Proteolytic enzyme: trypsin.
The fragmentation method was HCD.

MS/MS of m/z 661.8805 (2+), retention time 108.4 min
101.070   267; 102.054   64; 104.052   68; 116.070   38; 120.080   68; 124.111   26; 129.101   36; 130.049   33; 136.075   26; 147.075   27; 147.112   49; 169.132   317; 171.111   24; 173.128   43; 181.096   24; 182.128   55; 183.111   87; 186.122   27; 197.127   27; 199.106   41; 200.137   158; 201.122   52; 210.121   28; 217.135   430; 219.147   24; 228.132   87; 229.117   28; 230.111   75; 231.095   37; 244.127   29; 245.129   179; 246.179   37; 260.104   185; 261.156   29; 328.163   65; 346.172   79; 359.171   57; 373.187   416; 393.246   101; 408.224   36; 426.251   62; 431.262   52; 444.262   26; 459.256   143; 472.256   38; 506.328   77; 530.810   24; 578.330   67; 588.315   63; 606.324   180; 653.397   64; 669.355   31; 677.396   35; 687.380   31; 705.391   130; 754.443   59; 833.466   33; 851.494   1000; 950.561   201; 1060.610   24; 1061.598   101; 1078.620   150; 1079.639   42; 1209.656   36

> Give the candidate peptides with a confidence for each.
IMQVPTFLFVK (confident, 99%)

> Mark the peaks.
851.494 is y7 | 217.135 is a2 | 373.187 is b3 | 169.132 is int. VP-CO | 101.070 is immonium Q | 950.561 is y8 | 260.104 is int. MQ | 606.324 is int. PTFLF | 245.129 is b2 | 200.137 is int. QV-CO | 1078.620 is y9 | 459.256 is int. PTFL | 705.391 is int. PTFLFV | 393.246 is y3 | 1061.598 is y9-NH3 | 228.132 is int. QV | 346.172 is int. PTF | 506.328 is y4 | 120.080 is immonium F | 104.052 is immonium M | 328.163 is int. PTF-H2O | 653.397 is y5 | 426.251 is y7²⁺ | 754.443 is y6 | 359.171 is int. MQV | 147.112 is y1 | 199.106 is int. PT | 472.256 is b4 | 246.179 is y2 | 408.224 is int. FLF | 1209.656 is y10 | 129.101 is y1-H2O | 261.156 is int. FL | 197.127 is int. VP | 444.262 is a4 | 181.096 is int. PT-H2O | 530.810 is y9-H2O²⁺ | 1060.610 is y9-H2O | 171.111 is int. PT-CO

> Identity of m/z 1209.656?
Assignment for m/z 1209.656: y10, i.e. the last 10 residues (MQVPTFLFVK), charge 1+.

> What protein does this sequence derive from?
Thioredoxin (trxA_2, A0ABZ0UIK1), residues 70 to 80.

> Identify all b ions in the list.
b2, b3 and b4.